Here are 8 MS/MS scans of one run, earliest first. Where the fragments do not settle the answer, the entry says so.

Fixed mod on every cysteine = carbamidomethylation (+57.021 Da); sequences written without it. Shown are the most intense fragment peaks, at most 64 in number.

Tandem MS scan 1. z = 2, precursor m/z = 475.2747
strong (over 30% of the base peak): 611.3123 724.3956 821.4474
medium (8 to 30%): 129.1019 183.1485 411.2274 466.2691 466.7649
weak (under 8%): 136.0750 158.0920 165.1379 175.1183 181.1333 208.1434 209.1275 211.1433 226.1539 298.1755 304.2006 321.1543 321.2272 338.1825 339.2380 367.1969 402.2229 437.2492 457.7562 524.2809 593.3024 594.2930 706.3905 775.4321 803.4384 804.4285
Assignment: KPLSSVYR, probability 99%
Formula: C43H72N12O12 | Monoisotopic mass: 948.5393 Da | Backbone bonds with an ion: 7 of 7 | Measured neutral mass: 948.535 Da
Fragment matches: 136.0750 [imm Y]; 158.0920 [y(1)-NH3]; 175.1183 [y(1)]; 183.1485 [int(PL-CO)]; 208.1434 [b(2)-H2O]; 209.1275 [b(2)-NH3]; 211.1433 [int(PL)]; 226.1539 [b(2)]; 298.1755 [b(6)-NH3(2+)]; 321.1543 [y(2)-NH3]; 321.2272 [b(3)-H2O]; 338.1825 [y(2)]; 339.2380 [b(3)]; 402.2229 [y(7)-H2O(2+)]; 411.2274 [y(7)(2+)]; 437.2492 [y(3)]; 466.2691 [p-H2O(2+)]; 466.7649 [p-NH3(2+)]; 524.2809 [y(4)]; 593.3024 [y(5)-H2O]; 611.3123 [y(5)]; 706.3905 [y(6)-H2O]; 724.3956 [y(6)]; 775.4321 [b(7)]; 803.4384 [y(7)-H2O]; 804.4285 [y(7)-NH3]; 821.4474 [y(7)]

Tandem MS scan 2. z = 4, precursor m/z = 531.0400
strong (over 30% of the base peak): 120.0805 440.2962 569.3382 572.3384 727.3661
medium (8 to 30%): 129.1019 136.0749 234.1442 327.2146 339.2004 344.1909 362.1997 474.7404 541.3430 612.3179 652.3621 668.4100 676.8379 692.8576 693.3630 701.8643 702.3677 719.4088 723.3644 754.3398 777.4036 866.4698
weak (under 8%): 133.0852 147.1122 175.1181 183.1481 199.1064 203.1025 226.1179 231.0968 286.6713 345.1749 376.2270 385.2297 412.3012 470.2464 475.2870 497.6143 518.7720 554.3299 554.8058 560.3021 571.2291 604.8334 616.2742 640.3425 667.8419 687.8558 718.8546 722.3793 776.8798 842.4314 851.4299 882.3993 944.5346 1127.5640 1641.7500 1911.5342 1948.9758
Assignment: RVALEVTEDNKFFPIQSK, probability 99%
Formula: C96H153N25O29 | Monoisotopic mass: 2120.1266 Da | Backbone bonds with an ion: 15 of 17 | Measured neutral mass: 2120.131 Da
Fragment matches: 120.0805 [b(2)-NH3(2+)]; 129.1019 [y(1)-H2O]; 147.1122 [y(1)]; 203.1025 [int(TE-CO)]; 231.0968 [int(TE)]; 234.1442 [y(2)]; 286.6713 [y(5)(2+)]; 327.2146 [b(3)]; 339.2004 [int(PIQ)]; 344.1909 [y(3)-H2O]; 345.1749 [y(3)-NH3]; 362.1997 [y(3)]; 376.2270 [b(7)-H2O(2+)]; 385.2297 [b(7)(2+)]; 412.3012 [a(4)]; 440.2962 [b(4)]; 475.2870 [y(4)]; 541.3430 [a(5)]; 554.3299 [y(5)-H2O]; 554.8058 [y(9)(2+)]; 569.3382 [b(5)]; 572.3384 [y(5)]; 612.3179 [y(10)(2+)]; 667.8419 [y(11)-H2O(2+)]; 668.4100 [b(6)]; 676.8379 [y(11)(2+)]; 692.8576 [b(12)-H2O(2+)]; 693.3630 [b(12)-NH3(2+)]; 701.8643 [b(12)(2+)]; 702.3677 [b(12)(2+)+i]; 718.8546 [y(12)-NH3(2+)]; 719.4088 [y(6)]; 727.3661 [y(12)(2+)]; 866.4698 [y(7)]; 1127.5640 [b(10)]

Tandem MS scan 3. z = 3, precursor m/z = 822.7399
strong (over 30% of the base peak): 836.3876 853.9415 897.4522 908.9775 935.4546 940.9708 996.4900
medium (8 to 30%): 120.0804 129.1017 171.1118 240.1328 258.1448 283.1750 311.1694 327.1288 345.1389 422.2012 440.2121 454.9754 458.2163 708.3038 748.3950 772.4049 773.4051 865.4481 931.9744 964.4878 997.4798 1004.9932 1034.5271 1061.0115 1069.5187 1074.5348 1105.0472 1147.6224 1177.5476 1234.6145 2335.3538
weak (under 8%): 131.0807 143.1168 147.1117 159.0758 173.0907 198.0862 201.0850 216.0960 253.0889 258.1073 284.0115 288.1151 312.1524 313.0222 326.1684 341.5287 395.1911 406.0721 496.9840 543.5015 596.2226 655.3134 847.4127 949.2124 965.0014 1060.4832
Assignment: LGSAEQSSPDLSFLVVKNNM[+15.9949]GEK, probability 99%
Formula: C105H172N28O38S | Monoisotopic mass: 2465.2108 Da | Backbone bonds with an ion: 13 of 22 | Measured neutral mass: 2465.198 Da
Fragment matches: 120.0804 [imm F]; 129.1017 [y(1)-H2O]; 131.0807 [int(SA-CO)]; 143.1168 [a(2)]; 147.1117 [y(1)]; 159.0758 [int(SA)]; 171.1118 [b(2)]; 173.0907 [int(AE-CO)]; 198.0862 [int(QS-H2O)]; 201.0850 [int(AE)]; 216.0960 [int(QS)]; 240.1328 [b(3)-H2O]; 258.1073 [int(EQ)]; 258.1448 [b(3)]; 288.1151 [int(SAE)]; 311.1694 [b(4)-H2O]; 326.1684 [int(PDL)]; 327.1288 [int(EQS-H2O)]; 345.1389 [int(EQS)]; 440.2121 [b(5)-H2O]; 458.2163 [b(5)]; 655.3134 [b(7)-H2O]; 708.3038 [y(6)]; 836.3876 [y(7)]; 853.9415 [y(15)(2+)]; 897.4522 [y(16)(2+)]; 931.9744 [y(17)-H2O(2+)]; 935.4546 [y(8)]; 940.9708 [y(17)(2+)]; 996.4900 [y(18)-NH3(2+)]; 1004.9932 [y(18)(2+)]; 1034.5271 [y(9)]; 1061.0115 [y(19)-NH3(2+)]; 1069.5187 [y(19)(2+)]; 1105.0472 [y(20)(2+)]; 1147.6224 [y(10)]

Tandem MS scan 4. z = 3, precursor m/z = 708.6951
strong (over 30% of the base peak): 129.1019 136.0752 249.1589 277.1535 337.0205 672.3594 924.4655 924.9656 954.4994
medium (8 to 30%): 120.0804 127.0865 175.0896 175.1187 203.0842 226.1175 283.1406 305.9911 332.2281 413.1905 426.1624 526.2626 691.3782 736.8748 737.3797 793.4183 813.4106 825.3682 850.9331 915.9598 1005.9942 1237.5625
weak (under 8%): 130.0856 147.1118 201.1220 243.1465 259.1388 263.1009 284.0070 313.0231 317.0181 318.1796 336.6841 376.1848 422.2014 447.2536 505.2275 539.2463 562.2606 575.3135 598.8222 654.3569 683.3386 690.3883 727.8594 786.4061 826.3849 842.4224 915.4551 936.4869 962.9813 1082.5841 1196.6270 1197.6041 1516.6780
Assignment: LYFDLEFNKPANPGADGKK, probability 99%
Formula: C98H146N24O29 | Monoisotopic mass: 2123.0688 Da | Backbone bonds with an ion: 14 of 18 | Measured neutral mass: 2123.063 Da
Fragment matches: 120.0804 [imm F]; 129.1019 [y(1)-H2O]; 130.0856 [y(1)-NH3]; 136.0752 [imm Y]; 147.1118 [y(1)]; 226.1175 [int(PGA)]; 249.1589 [a(2)]; 259.1388 [b(2)-H2O]; 263.1009 [int(FD)]; 277.1535 [b(2)]; 283.1406 [int(PAN)]; 332.2281 [y(3)]; 336.6841 [y(7)(2+)]; 376.1848 [int(FDL)]; 426.1624 [int(YFD)]; 447.2536 [y(4)]; 505.2275 [int(FDLE)]; 526.2626 [int(PGADGK)]; 539.2463 [b(4)]; 575.3135 [y(6)]; 598.8222 [y(12)(2+)]; 654.3569 [y(7)-H2O]; 672.3594 [y(7)]; 727.8594 [y(14)-H2O(2+)]; 736.8748 [y(14)(2+)]; 737.3797 [y(14)(2+)+i]; 786.4061 [y(8)]; 793.4183 [y(15)(2+)]; 842.4224 [y(16)-NH3(2+)]; 850.9331 [y(16)(2+)]; 915.4551 [y(17)-H2O(2+)]; 915.9598 [y(17)-NH3(2+)]; 924.4655 [y(17)(2+)]; 924.9656 [y(17)(2+)+i]; 936.4869 [y(10)-H2O]; 954.4994 [y(10)]; 1005.9942 [y(18)(2+)]; 1082.5841 [y(11)]; 1196.6270 [y(12)]

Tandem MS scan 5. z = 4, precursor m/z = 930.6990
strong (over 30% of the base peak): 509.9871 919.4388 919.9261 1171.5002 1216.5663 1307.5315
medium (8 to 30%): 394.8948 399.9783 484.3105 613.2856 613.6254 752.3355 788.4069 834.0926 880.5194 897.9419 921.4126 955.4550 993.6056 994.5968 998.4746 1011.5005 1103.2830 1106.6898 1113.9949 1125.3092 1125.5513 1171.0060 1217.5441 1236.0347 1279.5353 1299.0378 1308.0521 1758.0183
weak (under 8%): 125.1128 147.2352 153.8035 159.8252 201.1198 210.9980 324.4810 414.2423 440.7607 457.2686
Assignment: KILQ[+0.9840]PALDLLGSEDDDSAPETTGHGFPHFSEAPAR, probability 90%
Formula: C163H247N43O57 | Monoisotopic mass: 3718.7751 Da | Backbone bonds with an ion: 9 of 34 | Measured neutral mass: 3718.767 Da
Fragment matches: 414.2423 [y(4)]; 440.7607 [b(8)(2+)]; 484.3105 [b(4)]; 613.2856 [y(17)(3+)]; 613.6254 [y(17)(3+)+i]; 880.5194 [b(8)]; 897.9419 [b(17)-NH3(2+)]; 919.4388 [y(17)(2+)]; 993.6056 [b(9)]; 998.4746 [y(19)(2+)]; 1011.5005 [y(9)]; 1106.6898 [b(10)]; 1171.0060 [y(22)(2+)]; 1299.0378 [y(25)-NH3(2+)]; 1307.5315 [y(25)(2+)]

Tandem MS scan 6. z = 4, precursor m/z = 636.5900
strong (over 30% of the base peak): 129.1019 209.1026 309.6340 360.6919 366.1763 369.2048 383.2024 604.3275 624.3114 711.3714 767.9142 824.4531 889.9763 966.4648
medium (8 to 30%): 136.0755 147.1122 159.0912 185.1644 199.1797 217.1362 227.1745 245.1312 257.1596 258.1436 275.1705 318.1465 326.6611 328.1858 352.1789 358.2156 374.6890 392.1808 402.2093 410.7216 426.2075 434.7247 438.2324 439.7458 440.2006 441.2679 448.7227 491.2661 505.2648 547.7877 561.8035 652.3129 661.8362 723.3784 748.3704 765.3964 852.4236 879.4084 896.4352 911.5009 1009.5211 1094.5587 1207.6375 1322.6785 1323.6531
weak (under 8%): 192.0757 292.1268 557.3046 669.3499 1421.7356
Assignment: AHKSNNIMILVDLKNEVWYQK, probability 99%
Formula: C115H183N31O32S | Monoisotopic mass: 2542.3366 Da | Backbone bonds with an ion: 16 of 20 | Measured neutral mass: 2542.331 Da
Fragment matches: 129.1019 [y(1)-H2O]; 136.0755 [imm Y]; 147.1122 [y(1)]; 159.0912 [imm W]; 199.1797 [int(IL-CO)]; 209.1026 [b(2)]; 217.1362 [int(IM-CO)]; 227.1745 [int(IL)]; 245.1312 [int(IM)]; 257.1596 [y(2)-H2O]; 258.1436 [y(2)-NH3]; 275.1705 [y(2)]; 292.1268 [int(YQ)]; 318.1465 [b(6)-NH3(2+)]; 326.6611 [b(6)(2+)]; 328.1858 [int(LVD)]; 358.2156 [int(IMI)]; 374.6890 [b(7)-NH3(2+)]; 383.2024 [b(7)(2+)]; 438.2324 [y(3)]; 441.2679 [int(ILVD)]; 448.7227 [b(8)(2+)]; 505.2648 [b(9)(2+)]; 547.7877 [y(8)(2+)]; 561.8035 [b(10)(2+)]; 604.3275 [y(9)(2+)]; 624.3114 [y(4)]; 652.3129 [b(6)]; 661.8362 [y(10)(2+)]; 711.3714 [y(11)(2+)]; 723.3784 [y(5)]; 748.3704 [b(7)-NH3]; 765.3964 [b(7)]; 767.9142 [y(12)(2+)]; 824.4531 [y(13)(2+)]; 852.4236 [y(6)]; 879.4084 [b(8)-NH3]; 889.9763 [y(14)(2+)]; 896.4352 [b(8)]; 966.4648 [y(7)]; 1009.5211 [b(9)]; 1094.5587 [y(8)]; 1207.6375 [y(9)]; 1322.6785 [y(10)]; 1421.7356 [y(11)]

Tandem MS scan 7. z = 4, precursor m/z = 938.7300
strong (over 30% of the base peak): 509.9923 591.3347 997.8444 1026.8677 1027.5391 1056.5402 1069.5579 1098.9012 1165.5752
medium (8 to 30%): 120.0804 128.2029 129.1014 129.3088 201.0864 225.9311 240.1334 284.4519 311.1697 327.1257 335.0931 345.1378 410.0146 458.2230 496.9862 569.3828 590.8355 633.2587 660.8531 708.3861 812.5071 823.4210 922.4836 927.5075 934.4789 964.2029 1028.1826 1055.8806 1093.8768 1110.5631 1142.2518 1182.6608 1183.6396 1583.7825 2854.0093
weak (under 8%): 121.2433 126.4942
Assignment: LGSAEQSSPDLSFLVVKNNMGEKHLFVDLGVYTR picked at isotope +1, probability 60%; LGSAEQ[+0.9840]SSPDLSFLVVKNNMGEKHLFVDLGVYTR, probability 15%; LGSAEQSSPDLSFLVVKN[+0.9840]NMGEKHLFVDLGVYTR, probability 10%; LGSAEQSSPDLSFLVVKNN[+0.9840]MGEKHLFVDLGVYTR, probability 5%
Measured neutral mass: 3750.891 Da (M+1 peak)
Fragment matches, taking the likeliest candidate: 120.0804 [imm F]; 240.1334 [b(3)-H2O]; 311.1697 [b(4)-H2O]; 327.1257 [int(EQS-H2O)]; 345.1378 [int(EQS)]; 458.2230 [b(5)]; 708.3861 [y(6)]; 823.4210 [y(7)]; 922.4836 [y(8)]; 997.8444 [y(26)(3+)]; 1026.8677 [y(27)(3+)]; 1055.8806 [y(28)(3+)]; 1069.5579 [y(9)]; 1110.5631 [y(19)(2+)]; 1182.6608 [y(10)]

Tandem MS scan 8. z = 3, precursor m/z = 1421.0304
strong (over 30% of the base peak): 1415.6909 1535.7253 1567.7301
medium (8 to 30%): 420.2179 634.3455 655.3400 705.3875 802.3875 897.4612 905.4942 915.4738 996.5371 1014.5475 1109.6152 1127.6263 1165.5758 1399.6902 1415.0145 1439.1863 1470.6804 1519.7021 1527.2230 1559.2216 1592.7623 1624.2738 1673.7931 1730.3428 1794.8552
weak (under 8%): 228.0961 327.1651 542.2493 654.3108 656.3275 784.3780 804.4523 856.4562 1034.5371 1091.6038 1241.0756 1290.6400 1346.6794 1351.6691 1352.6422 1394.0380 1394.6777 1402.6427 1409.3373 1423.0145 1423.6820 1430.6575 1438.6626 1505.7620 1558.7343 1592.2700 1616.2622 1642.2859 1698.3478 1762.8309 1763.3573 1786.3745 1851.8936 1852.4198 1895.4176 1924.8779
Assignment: GTSVQSIELVLPPHANHHGNTFGGQIM[+15.9949]AWMETVATISASR, probability 90%
Formula: C185H290N54O58S2 | Monoisotopic mass: 4260.0844 Da | Backbone bonds with an ion: 16 of 39 | Measured neutral mass: 4260.069 Da
Fragment matches: 228.0961 [b(3)-H2O]; 327.1651 [b(4)-H2O]; 420.2179 [y(4)]; 542.2493 [b(6)-H2O]; 634.3455 [y(6)]; 654.3108 [int(PPHANH)]; 655.3400 [b(7)-H2O]; 656.3275 [b(7)-NH3]; 705.3875 [y(7)]; 784.3780 [b(8)-H2O]; 802.3875 [b(8)]; 804.4523 [y(8)]; 897.4612 [b(9)-H2O]; 905.4942 [y(9)]; 915.4738 [b(9)]; 996.5371 [b(10)-H2O]; 1014.5475 [b(10)]; 1034.5371 [y(10)]; 1109.6152 [b(11)-H2O]; 1127.6263 [b(11)]; 1165.5758 [y(11)]; 1241.0756 [y(23)(2+)]; 1346.6794 [b(26)(2+)]; 1351.6691 [y(12)]; 1399.6902 [p-CH4SO(3+)]; 1415.0145 [p-H2O(3+)]; 1470.6804 [y(27)(2+)]; 1535.7253 [y(29)-CH4SO(2+)]; 1558.7343 [y(29)-H2O(2+)]; 1559.2216 [y(29)-NH3(2+)]; 1567.7301 [y(29)(2+)]; 1592.2700 [y(30)-CH4SO(2+)]; 1592.7623 [y(30)-CH4SO(2+)+i]; 1624.2738 [y(30)(2+)]; 1673.7931 [y(31)(2+)]; 1698.3478 [y(32)-CH4SO(2+)]; 1730.3428 [y(32)(2+)]; 1786.3745 [y(33)-NH3(2+)]; 1794.8552 [y(33)(2+)]

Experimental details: Sampled organism(s): Homo sapiens. The protein sample was treated with trypsin for digestion. Acquired with HCD fragmentation.